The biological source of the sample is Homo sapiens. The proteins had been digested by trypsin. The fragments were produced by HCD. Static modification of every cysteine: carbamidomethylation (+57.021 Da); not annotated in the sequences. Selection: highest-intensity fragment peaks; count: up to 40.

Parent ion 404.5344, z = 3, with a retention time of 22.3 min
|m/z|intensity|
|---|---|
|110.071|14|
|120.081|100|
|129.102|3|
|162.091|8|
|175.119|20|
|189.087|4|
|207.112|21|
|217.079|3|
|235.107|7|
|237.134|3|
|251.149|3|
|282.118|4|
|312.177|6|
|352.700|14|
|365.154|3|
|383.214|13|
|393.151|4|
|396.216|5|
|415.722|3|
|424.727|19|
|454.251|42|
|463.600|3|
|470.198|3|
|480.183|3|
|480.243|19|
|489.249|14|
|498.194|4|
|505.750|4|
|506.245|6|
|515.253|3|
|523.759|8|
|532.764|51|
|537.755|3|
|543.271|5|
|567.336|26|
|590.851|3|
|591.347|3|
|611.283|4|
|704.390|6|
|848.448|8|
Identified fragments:
ion	m/z
imm(H)	110.071
imm(F)	120.081
y1	175.119
int. SQ[Deamidated]-28	189.087
a2	207.112
int. SQ[Deamidated]	217.079
b2	235.107
int. HL	251.149
int. GSH	282.118
y2	312.177
y6^2+	352.700
y3	383.214
y7^2+	396.216
y8-18^2+	415.722
y8^2+	424.727
y4	454.251
y9-18^2+	480.243
y9^2+	489.249
y10-18^2+	523.759
y10^2+	532.764
y5	567.336
y6	704.390
y8	848.448
Rank 1: FSQ[Deamidated]GSHLAAHR
Certainty: 99%
Alternatives: -
Modifications: deamidation on Q3 | Chemical formula: C52H78N18O16 | Calculated monoisotopic mass: 1210.5843 Da | Mass error: -2.4 ppm | Intensity explained: 87% | Taxon: Homo sapiens | Neutral mass: 1210.581 Da | Order not shown by the fragments: none